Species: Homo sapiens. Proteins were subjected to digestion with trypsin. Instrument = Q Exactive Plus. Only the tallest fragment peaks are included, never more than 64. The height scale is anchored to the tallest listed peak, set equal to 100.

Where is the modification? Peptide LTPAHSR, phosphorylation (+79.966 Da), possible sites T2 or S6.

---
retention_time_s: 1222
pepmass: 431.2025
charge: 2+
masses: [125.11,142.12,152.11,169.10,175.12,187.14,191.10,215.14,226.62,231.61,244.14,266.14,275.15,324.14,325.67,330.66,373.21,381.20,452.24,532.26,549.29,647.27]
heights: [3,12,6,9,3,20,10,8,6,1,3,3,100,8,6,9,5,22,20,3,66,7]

The assignment to S6 agrees with b2 at 215.14, y5²⁺ at 324.14 and y5 at 647.27, while the assignment to T2 does not. S6 is the site: LTPAHS(+79.97)R.

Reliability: firm, 99%
Marked peaks:
175.12: y1
187.14: a2
215.14: b2
226.62: y4-H3PO4²⁺
244.14: y2-H3PO4
275.15: y5-H3PO4²⁺
324.14: y5²⁺
325.67: y6-H3PO4²⁺
381.20: y3-H3PO4
452.24: y4-H3PO4
549.29: y5-H3PO4
647.27: y5